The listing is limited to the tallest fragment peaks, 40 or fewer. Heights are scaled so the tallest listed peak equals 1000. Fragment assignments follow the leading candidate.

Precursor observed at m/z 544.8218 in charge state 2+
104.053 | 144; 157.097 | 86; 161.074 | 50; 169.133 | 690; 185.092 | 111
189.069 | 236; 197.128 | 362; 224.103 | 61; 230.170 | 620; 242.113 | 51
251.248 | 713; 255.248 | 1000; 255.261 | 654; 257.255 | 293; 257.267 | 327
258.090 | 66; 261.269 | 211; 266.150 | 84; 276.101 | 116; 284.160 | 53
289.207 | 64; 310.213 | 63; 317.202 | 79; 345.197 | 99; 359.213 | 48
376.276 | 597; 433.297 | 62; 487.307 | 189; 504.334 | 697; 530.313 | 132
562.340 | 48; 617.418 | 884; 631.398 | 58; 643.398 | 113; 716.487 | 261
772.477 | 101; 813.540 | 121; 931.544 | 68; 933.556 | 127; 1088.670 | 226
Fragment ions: 104.053 [M immonium] | 161.074 [a2+] | 189.069 [b2+] | 224.103 [internal GSP-H2O] | 230.170 [intact tag] | 242.113 [internal GSP] | 258.090 [b3-H2O+] | 266.150 [internal SPV-H2O] | 276.101 [b3+] | 284.160 [internal SPV] | 310.213 [internal PVL] | 376.276 [y1+] | 487.307 [y2-NH3+] | 504.334 [y2+] | 617.418 [y3+] | 716.487 [y4+] | 813.540 [y5+]
Candidates:
  MGSPVLQK[TMT6plex], near certain
Intensity explained: 43%
Protein: phosphoenolpyruvate carboxykinase (GTP) (A0A3Q2FEZ2)
Precursor neutral mass: 1087.629 Da
Residues the ladder does not order: M1-G2

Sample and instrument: Sample origin: Cyprinodon variegatus. Conditions of this sample: run type: fraction series; material: liver; sex: male; TMT mix: 5 ethinyl estradiol 100 ng/L pools and 5 solvent control (DMSO) pools; time: 7 days exposure. Proteins were digested with trypsin. The experiment used LTQ Orbitrap Elite as its mass spectrometer.